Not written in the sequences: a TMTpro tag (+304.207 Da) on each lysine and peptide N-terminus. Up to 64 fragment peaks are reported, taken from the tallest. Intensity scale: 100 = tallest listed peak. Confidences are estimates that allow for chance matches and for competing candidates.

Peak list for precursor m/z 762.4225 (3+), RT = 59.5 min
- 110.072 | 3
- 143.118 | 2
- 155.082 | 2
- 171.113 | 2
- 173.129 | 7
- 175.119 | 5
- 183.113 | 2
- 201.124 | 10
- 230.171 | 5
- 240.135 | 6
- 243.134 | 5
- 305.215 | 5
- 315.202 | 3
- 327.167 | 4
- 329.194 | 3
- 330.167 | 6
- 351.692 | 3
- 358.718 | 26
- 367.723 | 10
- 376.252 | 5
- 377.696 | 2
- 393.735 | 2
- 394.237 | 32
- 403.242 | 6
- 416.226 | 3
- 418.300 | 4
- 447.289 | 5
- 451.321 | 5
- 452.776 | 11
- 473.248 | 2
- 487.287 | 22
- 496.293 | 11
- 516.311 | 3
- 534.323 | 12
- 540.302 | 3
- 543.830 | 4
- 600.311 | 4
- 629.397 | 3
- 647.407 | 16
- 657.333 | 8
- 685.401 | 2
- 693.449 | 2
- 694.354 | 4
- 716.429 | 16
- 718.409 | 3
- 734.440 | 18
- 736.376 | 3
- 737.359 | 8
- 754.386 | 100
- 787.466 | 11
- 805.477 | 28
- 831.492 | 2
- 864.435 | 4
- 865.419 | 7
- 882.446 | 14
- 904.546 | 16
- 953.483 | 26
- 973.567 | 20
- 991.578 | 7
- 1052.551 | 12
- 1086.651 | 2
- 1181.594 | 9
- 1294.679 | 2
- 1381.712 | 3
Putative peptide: AASISAVSLEVAQPGPSSGPR
Chance of being right: 99%
Modifications: only the fixed ones | Calculated mass: 2284.2348 Da | Precursor error: +4.8 ppm | From protein: Basement membrane-specific heparan sulfate proteoglycan core protein (Hspg2, E9PZ16) | Location: 1503-1523 | Protein's organism: Mus musculus | Neutral mass: 2284.246 Da | Order not fixed by the main ion series: P16-S17, G19-P20
Fragment annotation: 175.12 y_1, 329.19 y_3, 416.23 y_4, 600.31 y_6, 657.33 y_7, 754.39 y_8, 377.70 y_8^2, 882.45 y_9, 953.48 y_10, 1052.55 y_11, 1181.59 y_12, 1294.68 y_13, 1381.71 y_14, 376.25 b_1, 447.29 b_2, 534.32 b_3, 647.41 b_4, 734.44 b_5, 805.48 b_6, 904.55 b_7, 991.58 b_8, 736.38 y_8-H2O, 737.36 y_8-NH3, 864.44 y_9-H2O, 865.42 y_9-NH3, 516.31 b_3-H2O, 629.40 b_4-H2O, 716.43 b_5-H2O, 787.47 b_6-H2O, 973.57 b_8-H2O, 1086.65 b_9-H2O, 143.12 AV-CO internal, 155.08 PG internal, 171.11 AV internal, 173.13 SI-CO internal, 183.11 SI-H2O internal, 201.12 SI internal, 243.13 LE internal, 330.17 SLE internal, 305.22 cleaved tag

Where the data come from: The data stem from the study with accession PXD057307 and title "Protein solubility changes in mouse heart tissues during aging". Derived from Mus musculus. Recorded for this sample: material: heart tissue; fraction: 40. The digest was prepared with trypsin. Spectra from Q Exactive HF, fragmentation method HCD.